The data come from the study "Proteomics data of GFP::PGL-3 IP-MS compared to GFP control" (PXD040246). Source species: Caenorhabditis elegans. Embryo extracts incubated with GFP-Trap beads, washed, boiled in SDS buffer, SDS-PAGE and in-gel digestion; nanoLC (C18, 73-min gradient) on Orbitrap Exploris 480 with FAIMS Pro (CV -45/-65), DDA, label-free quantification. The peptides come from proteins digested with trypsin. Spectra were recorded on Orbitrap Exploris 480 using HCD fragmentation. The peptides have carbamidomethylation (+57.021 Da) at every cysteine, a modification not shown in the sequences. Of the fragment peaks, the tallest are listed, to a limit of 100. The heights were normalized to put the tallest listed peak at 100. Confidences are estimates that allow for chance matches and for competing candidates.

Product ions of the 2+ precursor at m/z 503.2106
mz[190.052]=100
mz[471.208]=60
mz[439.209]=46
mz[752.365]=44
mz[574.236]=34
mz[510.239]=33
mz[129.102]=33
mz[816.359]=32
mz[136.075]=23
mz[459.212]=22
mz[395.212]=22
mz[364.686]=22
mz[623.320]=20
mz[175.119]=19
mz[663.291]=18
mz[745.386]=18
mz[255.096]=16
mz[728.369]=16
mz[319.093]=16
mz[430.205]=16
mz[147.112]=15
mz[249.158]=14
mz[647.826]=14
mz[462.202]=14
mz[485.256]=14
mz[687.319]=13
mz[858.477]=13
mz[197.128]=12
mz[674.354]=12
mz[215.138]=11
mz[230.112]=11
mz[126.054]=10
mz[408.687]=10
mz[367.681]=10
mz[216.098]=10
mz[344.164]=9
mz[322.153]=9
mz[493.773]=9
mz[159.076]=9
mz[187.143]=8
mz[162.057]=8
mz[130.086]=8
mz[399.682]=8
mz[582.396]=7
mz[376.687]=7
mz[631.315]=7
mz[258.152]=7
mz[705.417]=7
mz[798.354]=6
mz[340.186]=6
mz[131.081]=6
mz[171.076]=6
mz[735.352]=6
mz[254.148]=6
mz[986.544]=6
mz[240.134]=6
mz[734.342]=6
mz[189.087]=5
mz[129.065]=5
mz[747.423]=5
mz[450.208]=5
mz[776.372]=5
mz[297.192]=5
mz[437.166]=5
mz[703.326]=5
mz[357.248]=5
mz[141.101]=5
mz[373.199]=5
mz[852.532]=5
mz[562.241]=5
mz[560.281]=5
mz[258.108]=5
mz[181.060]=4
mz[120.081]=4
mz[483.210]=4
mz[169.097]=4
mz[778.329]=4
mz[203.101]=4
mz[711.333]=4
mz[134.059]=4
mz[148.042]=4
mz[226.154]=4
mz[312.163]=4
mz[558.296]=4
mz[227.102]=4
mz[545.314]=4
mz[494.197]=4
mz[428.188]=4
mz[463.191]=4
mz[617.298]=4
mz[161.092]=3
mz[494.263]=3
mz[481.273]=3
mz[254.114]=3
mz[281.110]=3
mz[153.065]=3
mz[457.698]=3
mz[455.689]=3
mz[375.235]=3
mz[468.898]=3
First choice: [Acetyl]-M[Oxidation]EIDHM[Oxidation]R - secure
Modifications: acetylation on the N-terminus, oxidation on M1 and oxidation on M6
Chemical formula: C39H64N12O15S2
Theoretical neutral mass: 1004.4056 Da
Precursor mass error: +1.1 ppm
Backbone bonds with an ion: 6 of 6
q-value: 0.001
Protein match: Conserved oligomeric Golgi complex subunit 3 (cogc-3, Q6AW08)
Species: Caenorhabditis elegans
Neutral mass: 1004.407 Da
Order not shown by the fragments: none
Annotated peaks:
  162.06 a1
  175.12 y1
  190.05 b1
  255.10 b2-CH4SO
  312.16 y5-CH4SO(2+)
  319.09 b2
  322.15 y2
  344.16 y5(2+)
  376.69 y6-CH4SO(2+)
  395.21 y3-CH4SO
  399.68 y6-H2O(2+)
  408.69 y6(2+)
  459.21 y3
  471.21 p-CH4SO(2+)
  494.20 p-H2O(2+)
  510.24 y4-CH4SO
  574.24 y4
  623.32 y5-CH4SO
  687.32 y5
  752.37 y6-CH4SO
  798.35 y6-H2O
  816.36 y6